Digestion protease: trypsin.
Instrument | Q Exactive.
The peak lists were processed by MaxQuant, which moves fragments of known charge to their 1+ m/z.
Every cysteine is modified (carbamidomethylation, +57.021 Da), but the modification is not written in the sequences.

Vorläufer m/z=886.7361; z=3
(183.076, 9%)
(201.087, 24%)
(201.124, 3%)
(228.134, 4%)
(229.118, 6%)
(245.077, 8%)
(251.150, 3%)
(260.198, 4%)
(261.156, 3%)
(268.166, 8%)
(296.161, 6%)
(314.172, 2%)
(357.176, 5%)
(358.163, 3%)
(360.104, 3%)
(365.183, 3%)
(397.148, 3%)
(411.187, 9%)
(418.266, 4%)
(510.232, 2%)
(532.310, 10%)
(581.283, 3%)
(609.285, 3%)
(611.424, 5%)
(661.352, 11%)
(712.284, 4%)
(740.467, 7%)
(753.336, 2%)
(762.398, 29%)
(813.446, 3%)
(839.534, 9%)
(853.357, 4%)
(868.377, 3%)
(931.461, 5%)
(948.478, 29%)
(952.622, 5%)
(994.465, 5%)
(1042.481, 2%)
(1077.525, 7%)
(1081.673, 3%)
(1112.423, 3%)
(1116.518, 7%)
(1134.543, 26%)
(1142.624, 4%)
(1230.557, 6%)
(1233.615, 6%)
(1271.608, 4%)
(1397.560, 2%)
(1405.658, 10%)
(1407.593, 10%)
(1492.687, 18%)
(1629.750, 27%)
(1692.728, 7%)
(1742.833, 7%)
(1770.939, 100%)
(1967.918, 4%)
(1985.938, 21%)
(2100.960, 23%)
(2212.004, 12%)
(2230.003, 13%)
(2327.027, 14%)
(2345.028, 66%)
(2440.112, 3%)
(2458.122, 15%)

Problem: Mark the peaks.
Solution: 2345.028 [y21]; 948.478 [y8]; 762.398 [y7]; 1629.750 [y15]; 1134.543 [y10]; 201.087 [b2]; 2100.960 [y19]; 1985.938 [y18]; 1492.687 [y14]; 2458.122 [y22]; 2327.027 [y21-18]; 2230.003 [y20]; 2212.004 [y20-18]; 661.352 [y6]; 532.310 [y5]; 1405.658 [y13]; 1407.593 [b13-18]; 411.187 [b4-18]; 183.076 [b2-18]; 245.077 [DE internal]; 1742.833 [y16]; 1077.525 [y9]; 1692.728 [b16-18]; 1233.615 [y11]; 229.118 [ID internal]; 296.161 [b3-18]; 931.461 [y8-17]; 418.266 [y4]; 1967.918 [y18-18]; 712.284 [b7-18]; 260.198 [y2]; 2440.112 [y22-18]; 397.148 [HSGD internal]; 358.163 [IDE internal]; 360.104 [DED internal]; 201.124 [y4-17(2+)]; 251.150 [LH internal]; 1042.481 [y19-17(2+)]; 314.172 [b3]

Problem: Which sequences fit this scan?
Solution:
1) EAIDEDGWLHSGDVGEWTENGTLK - 99%

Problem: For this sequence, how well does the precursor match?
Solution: Using the theoretical m/z of 886.7367, one obtains an error of -0.6 ppm.

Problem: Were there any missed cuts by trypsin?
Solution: It has none.